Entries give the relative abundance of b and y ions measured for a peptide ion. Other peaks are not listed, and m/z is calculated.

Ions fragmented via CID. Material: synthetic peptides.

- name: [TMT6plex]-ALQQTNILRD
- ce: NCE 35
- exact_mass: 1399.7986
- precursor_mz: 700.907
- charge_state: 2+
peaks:
290.15,"3" = y(2)
301.21,"20" = b(1)
315.68,"3" = y(5)(2+)
403.23,"4" = y(3)
414.29,"20" = b(2)
516.31,"4" = y(4)
542.35,"27" = b(3)
630.36,"10" = y(5)
634.39,"100" = b(9)(2+)
670.41,"27" = b(4)
731.40,"11" = y(6)
771.46,"11" = b(5)
859.46,"15" = y(7)
885.50,"32" = b(6)
987.52,"24" = y(8)
998.58,"28" = b(7)
1100.61,"31" = y(9)
1111.67,"14" = b(8)

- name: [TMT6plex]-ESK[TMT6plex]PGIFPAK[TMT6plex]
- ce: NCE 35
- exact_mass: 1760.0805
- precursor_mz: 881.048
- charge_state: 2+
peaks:
359.21,"10" = b(1)
376.28,"26" = y(1)
446.24,"4" = b(2)
447.31,"4" = y(2)
479.29,"2" = b(5)(2+)
535.83,"6" = b(6)(2+)
544.37,"66" = y(3)
609.37,"8" = b(7)(2+)
657.89,"2" = b(8)(2+)
658.43,"9" = y(8)(2+)
691.43,"44" = y(4)
693.41,"6" = b(9)(2+)
701.94,"45" = y(9)(2+)
803.50,"97" = b(3)
804.52,"25" = y(5)
861.54,"6" = y(6)
957.58,"10" = b(5)
958.59,"100" = y(7)
1070.66,"35" = b(6)
1217.73,"45" = b(7)
1314.78,"1" = b(8)
1315.85,"4" = y(8)
1385.82,"10" = b(9)
1402.88,"8" = y(9)

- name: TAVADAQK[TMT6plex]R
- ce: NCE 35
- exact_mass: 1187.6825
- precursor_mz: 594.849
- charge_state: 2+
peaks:
175.12,"7" = y(1)
272.16,"7" = b(3)
343.20,"2" = b(4)
366.24,"100" = y(4)(2+)
423.75,"7" = y(5)(2+)
458.22,"5" = b(5)
459.27,"8" = y(6)(2+)
507.79,"6" = b(8)(2+)
508.81,"23" = y(7)(2+)
529.26,"7" = b(6)
532.38,"11" = y(2)
544.32,"10" = y(8)(2+)
657.32,"2" = b(7)
660.44,"6" = y(3)
731.47,"6" = y(4)
846.50,"9" = y(5)
917.54,"8" = y(6)
1014.58,"16" = b(8)
1016.60,"6" = y(7)

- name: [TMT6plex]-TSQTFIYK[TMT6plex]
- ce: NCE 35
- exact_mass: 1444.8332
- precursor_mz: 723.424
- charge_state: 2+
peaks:
331.22,"22" = b(1)
376.28,"73" = y(1)
400.25,"4" = y(4)(2+)
418.25,"20" = b(2)
514.80,"2" = y(6)(2+)
539.34,"100" = y(2)
546.31,"35" = b(3)
558.32,"4" = y(7)(2+)
647.36,"49" = b(4)
652.42,"51" = y(3)
794.42,"63" = b(5)
799.49,"61" = y(4)
900.54,"51" = y(5)
907.51,"73" = b(6)
1028.60,"22" = y(6)
1070.57,"45" = b(7)
1115.63,"61" = y(7)

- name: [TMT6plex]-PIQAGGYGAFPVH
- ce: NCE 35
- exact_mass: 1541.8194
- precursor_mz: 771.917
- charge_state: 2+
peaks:
255.15,"2" = y(2)
352.20,"38" = y(3)
440.31,"4" = b(2)
452.72,"2" = y(9)(2+)
499.27,"11" = y(4)
552.27,"1" = y(11)(2+)
568.37,"6" = b(3)
570.30,"4" = y(5)
627.32,"6" = y(6)
639.40,"11" = b(4)
696.42,"7" = b(5)
753.45,"39" = b(6)
790.39,"2" = y(7)
847.41,"2" = y(8)
904.43,"5" = y(9)
916.51,"12" = b(7)
973.53,"10" = b(8)
975.47,"11" = y(10)
1044.57,"37" = b(9)
1103.53,"1" = y(11)
1191.64,"100" = b(10)
1288.69,"1" = b(11)
1387.76,"52" = b(12)

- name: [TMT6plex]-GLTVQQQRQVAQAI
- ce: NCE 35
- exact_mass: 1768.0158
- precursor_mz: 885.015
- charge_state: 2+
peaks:
287.19,"2" = b(1)
400.28,"6" = b(2)
457.26,"7" = y(8)(2+)
501.30,"11" = y(5)
570.84,"10" = b(8)(2+)
585.32,"10" = y(10)(2+)
600.39,"11" = b(4)
629.36,"1" = y(6)
634.87,"14" = b(9)(2+)
684.40,"23" = b(10)(2+)
685.38,"2" = y(12)(2+)
719.92,"30" = b(11)(2+)
728.45,"17" = b(5)
783.95,"100" = b(12)(2+)
785.46,"15" = y(7)
819.47,"64" = b(13)(2+)
856.51,"9" = b(6)
913.52,"4" = y(8)
984.57,"4" = b(7)
1041.58,"7" = y(9)
1140.67,"4" = b(8)
1169.64,"10" = y(10)
1268.73,"8" = b(9)
1367.80,"5" = b(10)
1369.75,"8" = y(12)
1438.83,"7" = b(11)
1482.84,"2" = y(13)